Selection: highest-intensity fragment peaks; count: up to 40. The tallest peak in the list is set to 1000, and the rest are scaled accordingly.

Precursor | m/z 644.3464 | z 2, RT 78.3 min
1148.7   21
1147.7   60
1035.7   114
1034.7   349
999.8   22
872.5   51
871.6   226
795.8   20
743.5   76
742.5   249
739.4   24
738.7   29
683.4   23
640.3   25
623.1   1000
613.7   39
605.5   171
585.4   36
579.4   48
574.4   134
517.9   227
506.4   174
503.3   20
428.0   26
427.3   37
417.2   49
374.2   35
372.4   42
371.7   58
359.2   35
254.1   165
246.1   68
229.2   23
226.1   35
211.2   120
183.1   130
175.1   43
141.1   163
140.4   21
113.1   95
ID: (carb)-PLYEHVFLAR [80%] or anything else [20%]
Measured neutral mass: 1286.678 Da
Identified fragments:
1148.7   21 "y9 isotope"
1147.7   60 "y9"
1035.7   114 "y8 isotope"
1034.7   349 "y8"
999.8   22 "unknown"
872.5   51 "y7 isotope"
871.6   226 "y7"
795.8   20 "unknown"
743.5   76 "y6 isotope"
742.5   249 "y6"
739.4   24 "unknown"
738.7   29 "unknown"
683.4   23 "b5"
640.3   25 "unknown"
623.1   1000 "unknown"
613.7   39 "unknown"
605.5   171 "y5"
585.4   36 "unknown"
579.4   48 "unknown"
574.4   134 "y9++"
517.9   227 "y8++"
506.4   174 "y4"
503.3   20 "unknown"
428.0   26 "unknown"
427.3   37 "y7-H2O++"
417.2   49 "b3"
374.2   35 "unknown"
372.4   42 "unknown"
371.7   58 "unknown"
359.2   35 "y3"
254.1   165 "b2"
246.1   68 "y2"
229.2   23 "y2-NH3"
226.1   35 "a2"
211.2   120 "unknown"
183.1   130 "unknown"
175.1   43 "y1"
141.1   163 "b1"
140.4   21 "unknown"
113.1   95 "a1"

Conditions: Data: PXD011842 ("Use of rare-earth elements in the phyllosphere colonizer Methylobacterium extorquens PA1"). The specimen is from Methylorubrum extorquens PA1. Protease for the digest: trypsin. Recorded with HCD fragmentation (instrument: Orbitrap Fusion). Expect fragment mass errors of up to 0.5 m/z.